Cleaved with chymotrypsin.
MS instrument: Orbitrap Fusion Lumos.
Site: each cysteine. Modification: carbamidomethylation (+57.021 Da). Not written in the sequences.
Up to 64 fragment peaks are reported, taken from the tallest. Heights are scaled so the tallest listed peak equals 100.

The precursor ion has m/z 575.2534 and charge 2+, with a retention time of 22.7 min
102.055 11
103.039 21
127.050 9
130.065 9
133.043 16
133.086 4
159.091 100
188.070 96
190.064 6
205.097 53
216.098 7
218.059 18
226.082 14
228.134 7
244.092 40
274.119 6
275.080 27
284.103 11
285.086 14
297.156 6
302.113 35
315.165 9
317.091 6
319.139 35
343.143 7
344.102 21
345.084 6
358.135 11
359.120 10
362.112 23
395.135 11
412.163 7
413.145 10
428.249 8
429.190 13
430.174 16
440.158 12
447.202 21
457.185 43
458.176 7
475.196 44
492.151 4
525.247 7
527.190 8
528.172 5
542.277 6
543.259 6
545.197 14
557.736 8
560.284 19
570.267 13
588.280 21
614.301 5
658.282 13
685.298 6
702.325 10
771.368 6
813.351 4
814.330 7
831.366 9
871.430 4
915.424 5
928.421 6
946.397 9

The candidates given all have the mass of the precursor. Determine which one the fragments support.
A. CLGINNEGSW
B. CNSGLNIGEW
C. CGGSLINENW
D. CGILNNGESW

C
Matches (b and y ions) = 2 for A, 3 for B, 9 for C and 2 for D.

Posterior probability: 99%
Peak identities:
  205.097 y1 +W
  319.139 y2 +N
  218.059 b2 +CG
  275.080 b3 +G
  362.112 b4 +S
  475.196 b5 +L
  588.280 b6 +I
  702.325 b7 +N
  831.366 b8 +E
  302.113 y2-NH3
  430.174 y3-H2O
  545.197 y4-NH3
  658.282 y5-NH3
  771.368 y6-NH3
  915.424 y8-NH3
  344.102 b4-H2O
  457.185 b5-H2O
  570.267 b6-H2O
  685.298 b7-NH3
  813.351 b8-H2O
  133.043 a1
  190.064 a2
  447.202 a5
  560.284 a6
  216.098 internal NE-CO
  226.082 internal NE-H2O
  228.134 internal IN
  244.092 internal NE
  315.165 internal GGSL
  358.135 internal NEN
  428.249 internal SLIN
  102.055 immonium E
  159.091 immonium W